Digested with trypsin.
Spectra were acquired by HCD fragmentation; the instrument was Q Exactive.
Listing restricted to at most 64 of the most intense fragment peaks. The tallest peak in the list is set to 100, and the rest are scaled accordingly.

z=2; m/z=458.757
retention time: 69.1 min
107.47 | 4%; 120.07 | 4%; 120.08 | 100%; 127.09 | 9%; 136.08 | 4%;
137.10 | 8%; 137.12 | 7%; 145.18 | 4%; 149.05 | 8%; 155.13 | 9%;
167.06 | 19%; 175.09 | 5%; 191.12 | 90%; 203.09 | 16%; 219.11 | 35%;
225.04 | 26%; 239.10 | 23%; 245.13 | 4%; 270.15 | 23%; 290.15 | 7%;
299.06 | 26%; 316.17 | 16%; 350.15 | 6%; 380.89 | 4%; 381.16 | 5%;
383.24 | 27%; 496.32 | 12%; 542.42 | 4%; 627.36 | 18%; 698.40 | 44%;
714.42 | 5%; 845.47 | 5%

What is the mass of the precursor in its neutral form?
It comes to 915.499 Da, via (m/z − 1.00728) × 2.

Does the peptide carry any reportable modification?
Yes; a heavy SILAC label on K8.

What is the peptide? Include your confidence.
AFAMIIDK[+8.0142]
Match probability: 99%

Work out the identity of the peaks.
m/z 120.08: F immonium
m/z 137.12: y1-18
m/z 155.13: y1
m/z 175.09: internal AM-28
m/z 191.12: a2
m/z 203.09: internal AM
m/z 219.11: b2
m/z 245.13: internal MI
m/z 270.15: y2
m/z 290.15: b3
m/z 316.17: internal AMI
m/z 350.15: internal FAM
m/z 383.24: y3
m/z 496.32: y4
m/z 627.36: y5
m/z 698.40: y6
m/z 845.47: y7

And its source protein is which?
Poly(rC)-binding protein 1 (PCBP1, Q15365), residues 71 to 78 (other genes whose proteins hold it: 1).

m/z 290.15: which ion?
The ion b3 accounts for m/z 290.15: the first 3 residues (AFA), charge 1+.

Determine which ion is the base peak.
The identity of the m/z 120.08 peak is F immonium: the immonium ion of phenylalanine.